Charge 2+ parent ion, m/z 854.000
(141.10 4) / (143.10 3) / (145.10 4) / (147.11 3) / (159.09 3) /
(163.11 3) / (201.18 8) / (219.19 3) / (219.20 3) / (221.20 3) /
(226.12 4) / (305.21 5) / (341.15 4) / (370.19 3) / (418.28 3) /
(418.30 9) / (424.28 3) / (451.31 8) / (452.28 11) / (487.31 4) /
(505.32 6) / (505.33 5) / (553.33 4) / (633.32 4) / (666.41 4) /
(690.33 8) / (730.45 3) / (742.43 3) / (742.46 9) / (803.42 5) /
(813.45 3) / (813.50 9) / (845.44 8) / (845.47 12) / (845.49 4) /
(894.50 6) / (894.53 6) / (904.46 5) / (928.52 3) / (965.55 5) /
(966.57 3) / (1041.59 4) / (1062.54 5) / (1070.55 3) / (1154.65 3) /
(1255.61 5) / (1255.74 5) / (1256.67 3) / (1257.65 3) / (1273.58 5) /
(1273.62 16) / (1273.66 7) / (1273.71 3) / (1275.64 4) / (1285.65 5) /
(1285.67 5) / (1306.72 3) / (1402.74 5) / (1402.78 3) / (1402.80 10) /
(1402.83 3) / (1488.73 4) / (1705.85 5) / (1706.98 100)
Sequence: [iTRAQ8plex]-FTILDAPGHK[iTRAQ8plex]
Estimated probability: 99%
Modifications: an iTRAQ 8-plex tag on the N-terminus and an iTRAQ 8-plex tag on K10; Calculated monoisotopic mass: 1705.9977 Da; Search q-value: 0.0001
Peak labels:
(141.10 4) "?" / (143.10 3) "?" / (145.10 4) "?" / (147.11 3) "?" / (159.09 3) "?" /
(163.11 3) "?" / (201.18 8) "?" / (219.19 3) "?" / (219.20 3) "?" / (221.20 3) "?" /
(226.12 4) "?" / (305.21 5) "?" / (341.15 4) "?" / (370.19 3) "?" / (418.28 3) "?" /
(418.30 9) "?" / (424.28 3) "a1+" / (451.31 8) "?" / (452.28 11) "b1+" / (487.31 4) "?" /
(505.32 6) "?" / (505.33 5) "?" / (553.33 4) "b2+" / (633.32 4) "?" / (666.41 4) "b3+" /
(690.33 8) "?" / (730.45 3) "?" / (742.43 3) "?" / (742.46 9) "y4+" / (803.42 5) "?" /
(813.45 3) "?" / (813.50 9) "y5+" / (845.44 8) "?" / (845.47 12) "?" / (845.49 4) "parent-NH3++" /
(894.50 6) "?" / (894.53 6) "b5+" / (904.46 5) "?" / (928.52 3) "y6+" / (965.55 5) "b6+" /
(966.57 3) "?" / (1041.59 4) "y7+" / (1062.54 5) "?" / (1070.55 3) "?" / (1154.65 3) "?" /
(1255.61 5) "?" / (1255.74 5) "y9+" / (1256.67 3) "b9+" / (1257.65 3) "?" / (1273.58 5) "?" /
(1273.62 16) "?" / (1273.66 7) "?" / (1273.71 3) "?" / (1275.64 4) "?" / (1285.65 5) "?" /
(1285.67 5) "?" / (1306.72 3) "?" / (1402.74 5) "?" / (1402.78 3) "?" / (1402.80 10) "?" /
(1402.83 3) "?" / (1488.73 4) "?" / (1705.85 5) "?" / (1706.98 100) "?"
Further peaks fit a co-eluting peptide: [iTRAQ8plex]-LSPQDPQSQPNSATLGSAWNR [z=3] - 690.33 y6+, 803.42 y7+, 904.46 y8+, 1273.62 y12+, 1285.67 b9+

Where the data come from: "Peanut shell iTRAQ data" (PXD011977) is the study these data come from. Species of origin: Arachis hypogaea. Experimental condition: run type: fraction series; material: shell; extract: high-pH reversed-phase peptide fraction; itraq channels: mixed treatment conditions. Protease used: trypsin. Tandem mass spectra were obtained on TripleTOF 5600.